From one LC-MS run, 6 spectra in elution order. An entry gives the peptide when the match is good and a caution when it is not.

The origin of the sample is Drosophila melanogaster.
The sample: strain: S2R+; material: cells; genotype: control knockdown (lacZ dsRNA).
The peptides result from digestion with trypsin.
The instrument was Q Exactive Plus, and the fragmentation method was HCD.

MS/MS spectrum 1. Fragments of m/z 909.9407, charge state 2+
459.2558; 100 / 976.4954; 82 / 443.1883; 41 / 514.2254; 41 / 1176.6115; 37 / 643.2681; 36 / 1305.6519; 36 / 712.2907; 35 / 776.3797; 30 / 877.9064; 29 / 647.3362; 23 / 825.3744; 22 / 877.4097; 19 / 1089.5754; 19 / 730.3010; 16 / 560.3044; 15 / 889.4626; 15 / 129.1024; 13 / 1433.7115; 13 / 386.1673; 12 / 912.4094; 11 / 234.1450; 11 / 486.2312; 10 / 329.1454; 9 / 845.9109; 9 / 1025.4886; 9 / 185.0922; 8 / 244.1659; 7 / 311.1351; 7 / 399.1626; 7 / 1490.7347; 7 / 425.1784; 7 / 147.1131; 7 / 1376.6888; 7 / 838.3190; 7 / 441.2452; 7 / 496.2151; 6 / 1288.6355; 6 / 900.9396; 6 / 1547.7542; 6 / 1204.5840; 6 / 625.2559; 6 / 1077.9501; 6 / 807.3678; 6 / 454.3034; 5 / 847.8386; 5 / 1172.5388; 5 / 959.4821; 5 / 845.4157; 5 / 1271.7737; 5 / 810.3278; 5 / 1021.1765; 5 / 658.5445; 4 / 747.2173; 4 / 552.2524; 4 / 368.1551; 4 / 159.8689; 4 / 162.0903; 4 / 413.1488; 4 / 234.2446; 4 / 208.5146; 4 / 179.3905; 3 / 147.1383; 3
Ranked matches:
* [Delta:H(2)C(2)]-TGSGGGAESISIESTPGASK	0.65
* none of these	0.35
Ion assignments:
459.2558; 100 y5 / 976.4954; 82 y10 / 443.1883; 41 b6 / 514.2254; 41 b7 / 1176.6115; 37 y12 / 643.2681; 36 b8 / 1305.6519; 36 y13 / 712.2907; 35 b9-H2O / 776.3797; 30 y8 / 877.9064; 29 unassigned / 647.3362; 23 y7 / 825.3744; 22 b10-H2O / 877.4097; 19 unassigned / 1089.5754; 19 y11 / 730.3010; 16 b9 / 560.3044; 15 y6 / 889.4626; 15 y9 / 129.1024; 13 y1-H2O / 1433.7115; 13 y15 / 386.1673; 12 b5 / 912.4094; 11 b11-H2O / 234.1450; 11 y2 / 486.2312; 10 a7 / 329.1454; 9 b4 / 845.9109; 9 unassigned / 1025.4886; 9 b12-H2O / 185.0922; 8 b2 / 244.1659; 7 unassigned / 311.1351; 7 b4-H2O / 399.1626; 7 unassigned / 1490.7347; 7 y16 / 425.1784; 7 b6-H2O / 147.1131; 7 y1 / 1376.6888; 7 y14 / 838.3190; 7 unassigned / 441.2452; 7 y5-H2O / 496.2151; 6 b7-H2O / 1288.6355; 6 y13-NH3 / 900.9396; 6 precursor-H2O^2 / 1547.7542; 6 y17 / 1204.5840; 6 unassigned / 625.2559; 6 b8-H2O / 1077.9501; 6 unassigned / 807.3678; 6 unassigned / 454.3034; 5 unassigned / 847.8386; 5 unassigned / 1172.5388; 5 b13 / 959.4821; 5 unassigned / 845.4157; 5 unassigned / 1271.7737; 5 unassigned / 810.3278; 5 unassigned / 1021.1765; 5 unassigned / 658.5445; 4 unassigned / 747.2173; 4 unassigned / 552.2524; 4 unassigned / 368.1551; 4 b5-H2O / 159.8689; 4 unassigned / 162.0903; 4 unassigned / 413.1488; 4 unassigned / 234.2446; 4 unassigned / 208.5146; 4 unassigned / 179.3905; 3 unassigned / 147.1383; 3 unassigned

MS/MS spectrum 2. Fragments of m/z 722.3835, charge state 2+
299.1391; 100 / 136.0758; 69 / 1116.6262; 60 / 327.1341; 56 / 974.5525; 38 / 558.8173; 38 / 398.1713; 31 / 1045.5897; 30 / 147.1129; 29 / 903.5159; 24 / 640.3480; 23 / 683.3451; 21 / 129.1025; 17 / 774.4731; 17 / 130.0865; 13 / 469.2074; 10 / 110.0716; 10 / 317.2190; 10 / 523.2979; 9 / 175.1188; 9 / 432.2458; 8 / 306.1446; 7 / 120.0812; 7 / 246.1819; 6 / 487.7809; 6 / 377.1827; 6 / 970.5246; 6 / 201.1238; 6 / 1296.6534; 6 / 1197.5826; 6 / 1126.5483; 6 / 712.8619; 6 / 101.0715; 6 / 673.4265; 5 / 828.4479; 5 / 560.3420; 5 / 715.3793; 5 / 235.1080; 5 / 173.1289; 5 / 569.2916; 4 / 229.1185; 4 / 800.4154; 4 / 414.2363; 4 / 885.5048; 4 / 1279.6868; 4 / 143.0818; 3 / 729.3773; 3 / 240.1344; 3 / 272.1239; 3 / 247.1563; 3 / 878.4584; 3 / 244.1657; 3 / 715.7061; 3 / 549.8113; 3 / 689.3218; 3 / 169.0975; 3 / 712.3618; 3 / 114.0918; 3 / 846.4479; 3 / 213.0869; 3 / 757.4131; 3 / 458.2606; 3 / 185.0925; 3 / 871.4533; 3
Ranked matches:
* YYAAAETLKDAVK picked at isotope +1	0.99
Ion assignments:
299.1391; 100 a2 / 136.0758; 69 imm. Y / 1116.6262; 60 y11 / 327.1341; 56 b2 / 974.5525; 38 y9 / 558.8173; 38 y11^2 / 398.1713; 31 b3 / 1045.5897; 30 y10 / 147.1129; 29 y1 / 903.5159; 24 y8 / 640.3480; 23 y12^2 / 683.3451; 21 unassigned / 129.1025; 17 y1-H2O / 774.4731; 17 y7 / 130.0865; 13 y1-NH3 / 469.2074; 10 b4 / 110.0716; 10 unassigned / 317.2190; 10 y3 / 523.2979; 9 y10^2 / 175.1188; 9 unassigned / 432.2458; 8 y4 / 306.1446; 7 int(YAA) / 120.0812; 7 unassigned / 246.1819; 6 y2 / 487.7809; 6 y9^2 / 377.1827; 6 int(YAAA) / 970.5246; 6 unassigned / 201.1238; 6 unassigned / 1296.6534; 6 b12 / 1197.5826; 6 b11 / 1126.5483; 6 b10 / 712.8619; 6 unassigned / 101.0715; 6 unassigned / 673.4265; 5 y6 / 828.4479; 5 unassigned / 560.3420; 5 y5 / 715.3793; 5 unassigned / 235.1080; 5 int(YA) / 173.1289; 5 unassigned / 569.2916; 4 unassigned / 229.1185; 4 unassigned / 800.4154; 4 unassigned / 414.2363; 4 y4-H2O / 885.5048; 4 y8-H2O / 1279.6868; 4 y12 / 143.0818; 3 int(AA) / 729.3773; 3 unassigned / 240.1344; 3 unassigned / 272.1239; 3 int(AAE) / 247.1563; 3 unassigned / 878.4584; 3 unassigned / 244.1657; 3 unassigned / 715.7061; 3 unassigned / 549.8113; 3 y11-H2O^2 / 689.3218; 3 unassigned / 169.0975; 3 unassigned / 712.3618; 3 unassigned / 114.0918; 3 unassigned / 846.4479; 3 unassigned / 213.0869; 3 unassigned / 757.4131; 3 unassigned / 458.2606; 3 int(TLKD) / 185.0925; 3 unassigned / 871.4533; 3 unassigned

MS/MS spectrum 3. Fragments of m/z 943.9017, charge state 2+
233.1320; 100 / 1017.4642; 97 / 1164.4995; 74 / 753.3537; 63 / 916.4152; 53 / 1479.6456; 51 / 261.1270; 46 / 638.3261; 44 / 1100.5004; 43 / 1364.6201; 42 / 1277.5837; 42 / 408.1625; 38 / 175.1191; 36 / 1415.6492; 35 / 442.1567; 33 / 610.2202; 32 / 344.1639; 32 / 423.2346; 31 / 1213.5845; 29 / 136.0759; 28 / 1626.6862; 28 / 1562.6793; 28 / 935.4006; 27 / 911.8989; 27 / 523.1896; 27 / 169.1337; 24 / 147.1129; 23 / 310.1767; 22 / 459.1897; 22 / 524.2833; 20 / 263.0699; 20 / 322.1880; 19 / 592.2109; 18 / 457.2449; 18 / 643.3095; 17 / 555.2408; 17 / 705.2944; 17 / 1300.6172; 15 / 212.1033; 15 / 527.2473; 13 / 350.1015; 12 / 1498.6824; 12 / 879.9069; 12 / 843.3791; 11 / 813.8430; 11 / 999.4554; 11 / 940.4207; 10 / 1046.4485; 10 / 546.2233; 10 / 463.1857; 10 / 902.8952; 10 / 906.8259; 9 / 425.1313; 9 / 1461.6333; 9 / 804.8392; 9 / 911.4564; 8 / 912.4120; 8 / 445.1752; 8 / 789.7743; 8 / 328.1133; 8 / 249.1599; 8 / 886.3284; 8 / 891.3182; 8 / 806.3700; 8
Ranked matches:
* MIM[Dioxidation]DSLM[Oxidation]TYDNTTFR	0.60
* M[Dioxidation]IMDSLM[Oxidation]TYDNTTFR	0.25
Ion assignments, assuming the first:
233.1320; 100 int(LM[Oxidation]-CO) / 1017.4642; 97 y8 / 1164.4995; 74 y9 / 753.3537; 63 y6 / 916.4152; 53 y7 / 1479.6456; 51 y12 / 261.1270; 46 int(LM[Oxidation]) / 638.3261; 44 y5 / 1100.5004; 43 y9-CH4SO / 1364.6201; 42 y11 / 1277.5837; 42 y10 / 408.1625; 38 b3 / 175.1191; 36 y1 / 1415.6492; 35 y12-CH4SO / 442.1567; 33 unassigned / 610.2202; 32 b5 / 344.1639; 32 unassigned / 423.2346; 31 y3 / 1213.5845; 29 y10-CH4SO / 136.0759; 28 imm. Y / 1626.6862; 28 unassigned / 1562.6793; 28 unassigned / 935.4006; 27 unassigned / 911.8989; 27 precursor-CH4SO^2 / 523.1896; 27 b4 / 169.1337; 24 unassigned / 147.1129; 23 unassigned / 310.1767; 22 unassigned / 459.1897; 22 unassigned / 524.2833; 20 y4 / 263.0699; 20 unassigned / 322.1880; 19 y2 / 592.2109; 18 b5-H2O / 457.2449; 18 unassigned / 643.3095; 17 unassigned / 555.2408; 17 unassigned / 705.2944; 17 b6-H2O / 1300.6172; 15 y11-CH4SO / 212.1033; 15 unassigned / 527.2473; 13 unassigned / 350.1015; 12 unassigned / 1498.6824; 12 unassigned / 879.9069; 12 unassigned / 843.3791; 11 unassigned / 813.8430; 11 unassigned / 999.4554; 11 y8-H2O / 940.4207; 10 unassigned / 1046.4485; 10 unassigned / 546.2233; 10 unassigned / 463.1857; 10 int(DSLM[Oxidation]) / 902.8952; 10 unassigned / 906.8259; 9 unassigned / 425.1313; 9 unassigned / 1461.6333; 9 y12-H2O / 804.8392; 9 unassigned / 911.4564; 8 unassigned / 912.4120; 8 unassigned / 445.1752; 8 unassigned / 789.7743; 8 unassigned / 328.1133; 8 unassigned / 249.1599; 8 unassigned / 886.3284; 8 unassigned / 891.3182; 8 unassigned / 806.3700; 8 unassigned

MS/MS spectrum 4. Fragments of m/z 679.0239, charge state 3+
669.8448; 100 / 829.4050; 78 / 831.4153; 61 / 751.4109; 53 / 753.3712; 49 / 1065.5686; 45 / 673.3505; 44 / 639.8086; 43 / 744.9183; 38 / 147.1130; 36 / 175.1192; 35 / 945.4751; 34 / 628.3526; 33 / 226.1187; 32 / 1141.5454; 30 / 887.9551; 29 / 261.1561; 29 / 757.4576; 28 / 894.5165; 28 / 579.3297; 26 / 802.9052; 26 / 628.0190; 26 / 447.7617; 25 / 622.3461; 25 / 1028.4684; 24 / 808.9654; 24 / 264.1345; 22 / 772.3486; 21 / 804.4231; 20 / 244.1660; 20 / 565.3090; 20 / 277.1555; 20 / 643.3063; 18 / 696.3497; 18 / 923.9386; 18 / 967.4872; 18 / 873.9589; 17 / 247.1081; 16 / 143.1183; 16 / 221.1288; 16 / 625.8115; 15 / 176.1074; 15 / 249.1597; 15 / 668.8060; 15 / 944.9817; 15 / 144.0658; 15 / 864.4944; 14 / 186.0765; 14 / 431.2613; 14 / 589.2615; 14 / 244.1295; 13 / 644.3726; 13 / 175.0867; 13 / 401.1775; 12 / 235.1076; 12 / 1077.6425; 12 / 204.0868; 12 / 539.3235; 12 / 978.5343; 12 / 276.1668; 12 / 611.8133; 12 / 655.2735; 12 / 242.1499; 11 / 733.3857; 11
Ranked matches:
* [Acetyl]-RSDLEEQQLHLNVGLNK	0.40
* none of these	0.60
Ion assignments:
669.8448; 100 unassigned / 829.4050; 78 unassigned / 831.4153; 61 b14^2 / 751.4109; 53 unassigned / 753.3712; 49 b12^2 / 1065.5686; 45 unassigned / 673.3505; 44 precursor-NH3^3 / 639.8086; 43 b10^2 / 744.9183; 38 unassigned / 147.1130; 36 y1 / 175.1192; 35 unassigned / 945.4751; 34 unassigned / 628.3526; 33 unassigned / 226.1187; 32 unassigned / 1141.5454; 30 b9 / 887.9551; 29 b15^2 / 261.1561; 29 y2 / 757.4576; 28 y7 / 894.5165; 28 y8 / 579.3297; 26 unassigned / 802.9052; 26 b13^2 / 628.0190; 26 unassigned / 447.7617; 25 y8^2 / 622.3461; 25 unassigned / 1028.4684; 24 b8 / 808.9654; 24 unassigned / 264.1345; 22 unassigned / 772.3486; 21 b6 / 804.4231; 20 unassigned / 244.1660; 20 unassigned / 565.3090; 20 unassigned / 277.1555; 20 unassigned / 643.3063; 18 b5 / 696.3497; 18 b11^2 / 923.9386; 18 unassigned / 967.4872; 18 unassigned / 873.9589; 17 unassigned / 247.1081; 16 unassigned / 143.1183; 16 unassigned / 221.1288; 16 unassigned / 625.8115; 15 unassigned / 176.1074; 15 unassigned / 249.1597; 15 unassigned / 668.8060; 15 unassigned / 944.9817; 15 b16^2 / 144.0658; 15 unassigned / 864.4944; 14 unassigned / 186.0765; 14 unassigned / 431.2613; 14 y4 / 589.2615; 14 unassigned / 244.1295; 13 y2-NH3 / 644.3726; 13 y6 / 175.0867; 13 unassigned / 401.1775; 12 b3 / 235.1076; 12 unassigned / 1077.6425; 12 unassigned / 204.0868; 12 unassigned / 539.3235; 12 unassigned / 978.5343; 12 unassigned / 276.1668; 12 unassigned / 611.8133; 12 unassigned / 655.2735; 12 unassigned / 242.1499; 11 unassigned / 733.3857; 11 unassigned

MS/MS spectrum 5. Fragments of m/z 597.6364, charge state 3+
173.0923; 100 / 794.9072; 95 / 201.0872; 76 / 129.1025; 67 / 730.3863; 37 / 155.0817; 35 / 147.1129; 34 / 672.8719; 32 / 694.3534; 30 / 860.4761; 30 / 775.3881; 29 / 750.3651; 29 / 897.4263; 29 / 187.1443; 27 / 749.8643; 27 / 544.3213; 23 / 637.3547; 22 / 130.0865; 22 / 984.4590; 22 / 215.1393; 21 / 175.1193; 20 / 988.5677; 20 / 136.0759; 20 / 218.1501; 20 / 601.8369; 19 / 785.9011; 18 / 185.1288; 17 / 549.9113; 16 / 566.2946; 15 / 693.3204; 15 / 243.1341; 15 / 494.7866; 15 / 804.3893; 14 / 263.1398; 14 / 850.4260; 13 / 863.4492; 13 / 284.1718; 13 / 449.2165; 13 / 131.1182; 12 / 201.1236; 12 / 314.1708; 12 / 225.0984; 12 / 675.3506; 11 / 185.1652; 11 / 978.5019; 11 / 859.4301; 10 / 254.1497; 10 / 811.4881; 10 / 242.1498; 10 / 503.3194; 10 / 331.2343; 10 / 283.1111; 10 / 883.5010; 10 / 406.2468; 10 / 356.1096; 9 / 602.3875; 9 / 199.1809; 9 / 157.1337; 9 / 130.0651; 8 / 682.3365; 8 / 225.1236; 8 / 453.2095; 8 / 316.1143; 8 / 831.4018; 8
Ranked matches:
* AEEDAADVKEEVTALAK picked at isotope +2	0.99
Ion assignments:
173.0923; 100 a2 / 794.9072; 95 y15^2 / 201.0872; 76 b2 / 129.1025; 67 y1-H2O / 730.3863; 37 y14^2 / 155.0817; 35 unassigned / 147.1129; 34 y1 / 672.8719; 32 y13^2 / 694.3534; 30 unassigned / 860.4761; 30 y8 / 775.3881; 29 unassigned / 750.3651; 29 unassigned / 897.4263; 29 unassigned / 187.1443; 27 unassigned / 749.8643; 27 unassigned / 544.3213; 23 y10^2 / 637.3547; 22 y12^2 / 130.0865; 22 y1-NH3 / 984.4590; 22 unassigned / 215.1393; 21 unassigned / 175.1193; 20 unassigned / 988.5677; 20 y9 / 136.0759; 20 unassigned / 218.1501; 20 y2 / 601.8369; 19 y11^2 / 785.9011; 18 y15-H2O^2 / 185.1288; 17 int(AL) / 549.9113; 16 unassigned / 566.2946; 15 unassigned / 693.3204; 15 unassigned / 243.1341; 15 unassigned / 494.7866; 15 y9^2 / 804.3893; 14 unassigned / 263.1398; 14 unassigned / 850.4260; 13 y16-H2O^2 / 863.4492; 13 unassigned / 284.1718; 13 unassigned / 449.2165; 13 unassigned / 131.1182; 12 unassigned / 201.1236; 12 y2-NH3 / 314.1708; 12 unassigned / 225.0984; 12 unassigned / 675.3506; 11 unassigned / 185.1652; 11 unassigned / 978.5019; 11 unassigned / 859.4301; 10 y16^2 / 254.1497; 10 unassigned / 811.4881; 10 unassigned / 242.1498; 10 unassigned / 503.3194; 10 y5 / 331.2343; 10 y3 / 283.1111; 10 unassigned / 883.5010; 10 unassigned / 406.2468; 10 unassigned / 356.1096; 9 unassigned / 602.3875; 9 y6 / 199.1809; 9 unassigned / 157.1337; 9 int(AL-CO) / 130.0651; 8 unassigned / 682.3365; 8 unassigned / 225.1236; 8 unassigned / 453.2095; 8 unassigned / 316.1143; 8 int(EDA) / 831.4018; 8 unassigned

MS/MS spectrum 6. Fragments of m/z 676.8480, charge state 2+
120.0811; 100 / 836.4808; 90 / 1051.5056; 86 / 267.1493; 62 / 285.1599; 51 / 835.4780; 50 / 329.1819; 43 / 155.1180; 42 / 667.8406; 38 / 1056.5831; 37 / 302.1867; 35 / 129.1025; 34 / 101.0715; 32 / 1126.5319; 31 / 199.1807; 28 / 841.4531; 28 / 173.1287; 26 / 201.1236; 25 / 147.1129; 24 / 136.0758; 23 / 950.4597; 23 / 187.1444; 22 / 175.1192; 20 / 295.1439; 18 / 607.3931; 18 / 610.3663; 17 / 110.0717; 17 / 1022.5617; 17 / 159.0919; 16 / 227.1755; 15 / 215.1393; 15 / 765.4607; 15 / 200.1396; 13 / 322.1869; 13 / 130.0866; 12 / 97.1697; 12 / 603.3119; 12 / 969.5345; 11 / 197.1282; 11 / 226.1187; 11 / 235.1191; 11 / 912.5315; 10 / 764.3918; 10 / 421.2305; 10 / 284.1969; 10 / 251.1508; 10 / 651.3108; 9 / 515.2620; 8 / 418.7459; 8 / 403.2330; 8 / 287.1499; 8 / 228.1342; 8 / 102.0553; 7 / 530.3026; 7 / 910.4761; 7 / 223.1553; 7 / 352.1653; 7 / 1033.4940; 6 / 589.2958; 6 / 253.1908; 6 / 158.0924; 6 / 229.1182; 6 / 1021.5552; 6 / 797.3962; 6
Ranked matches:
* [Delta:H(2)C(2)]-FKTGELAEEFR	0.45
* none of these	0.55
Ion assignments:
120.0811; 100 imm. F / 836.4808; 90 unassigned / 1051.5056; 86 y9 / 267.1493; 62 unassigned / 285.1599; 51 b2-NH3 / 835.4780; 50 unassigned / 329.1819; 43 unassigned / 155.1180; 42 unassigned / 667.8406; 38 precursor-H2O^2 / 1056.5831; 37 unassigned / 302.1867; 35 b2 / 129.1025; 34 unassigned / 101.0715; 32 unassigned / 1126.5319; 31 unassigned / 199.1807; 28 unassigned / 841.4531; 28 unassigned / 173.1287; 26 unassigned / 201.1236; 25 unassigned / 147.1129; 24 unassigned / 136.0758; 23 unassigned / 950.4597; 23 y8 / 187.1444; 22 unassigned / 175.1192; 20 y1 / 295.1439; 18 unassigned / 607.3931; 18 unassigned / 610.3663; 17 unassigned / 110.0717; 17 unassigned / 1022.5617; 17 unassigned / 159.0919; 16 unassigned / 227.1755; 15 unassigned / 215.1393; 15 unassigned / 765.4607; 15 unassigned / 200.1396; 13 unassigned / 322.1869; 13 y2 / 130.0866; 12 unassigned / 97.1697; 12 unassigned / 603.3119; 12 unassigned / 969.5345; 11 unassigned / 197.1282; 11 unassigned / 226.1187; 11 unassigned / 235.1191; 11 unassigned / 912.5315; 10 unassigned / 764.3918; 10 y6 / 421.2305; 10 unassigned / 284.1969; 10 unassigned / 251.1508; 10 unassigned / 651.3108; 9 y5 / 515.2620; 8 unassigned / 418.7459; 8 unassigned / 403.2330; 8 b3 / 287.1499; 8 unassigned / 228.1342; 8 unassigned / 102.0553; 7 imm. E / 530.3026; 7 unassigned / 910.4761; 7 unassigned / 223.1553; 7 unassigned / 352.1653; 7 unassigned / 1033.4940; 6 y9-H2O / 589.2958; 6 b5 / 253.1908; 6 unassigned / 158.0924; 6 y1-NH3 / 229.1182; 6 unassigned / 1021.5552; 6 unassigned / 797.3962; 6 unassigned